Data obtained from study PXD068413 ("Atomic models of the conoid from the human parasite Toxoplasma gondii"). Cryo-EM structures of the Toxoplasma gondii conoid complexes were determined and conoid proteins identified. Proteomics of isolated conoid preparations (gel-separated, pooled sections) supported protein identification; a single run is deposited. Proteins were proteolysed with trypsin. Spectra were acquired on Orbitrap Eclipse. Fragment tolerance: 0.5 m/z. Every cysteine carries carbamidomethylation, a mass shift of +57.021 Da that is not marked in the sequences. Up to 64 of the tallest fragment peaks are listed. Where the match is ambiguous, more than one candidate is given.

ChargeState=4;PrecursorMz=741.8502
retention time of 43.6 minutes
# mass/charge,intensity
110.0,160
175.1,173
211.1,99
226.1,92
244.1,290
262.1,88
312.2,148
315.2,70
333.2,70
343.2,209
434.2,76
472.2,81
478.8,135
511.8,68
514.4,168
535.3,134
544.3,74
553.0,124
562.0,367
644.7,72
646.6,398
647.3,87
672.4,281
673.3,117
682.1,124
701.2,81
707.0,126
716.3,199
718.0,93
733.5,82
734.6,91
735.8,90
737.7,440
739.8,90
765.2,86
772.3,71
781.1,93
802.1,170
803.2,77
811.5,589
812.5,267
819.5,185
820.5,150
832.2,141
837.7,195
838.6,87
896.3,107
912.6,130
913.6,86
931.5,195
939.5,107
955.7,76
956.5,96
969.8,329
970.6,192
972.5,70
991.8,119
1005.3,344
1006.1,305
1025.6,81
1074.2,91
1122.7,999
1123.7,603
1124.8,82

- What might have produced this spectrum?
  * RWEPAPERGPDAPTFTEAHFHTGSDR (0.99)

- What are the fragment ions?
  Imm-H at 110.0; y1 at 175.1; a2 at 315.2; b2 at 343.2; y4 at 434.2; b3 at 472.2; y8++ at 478.8; b8++ at 511.8; y9++ at 514.4; y5 at 535.3; b11++ at 646.6; y6 at 672.4; y6 isotope at 673.3; b12++ at 682.1; b19+++ at 716.3; prec-H2O++++ at 737.7; b20+++ at 765.2; b14++ at 781.1; y14++ at 802.1; y7 at 819.5; y15++ at 837.7; y8-NH3 at 939.5; y8 at 956.5; b17++ at 969.8; b18++ at 1005.3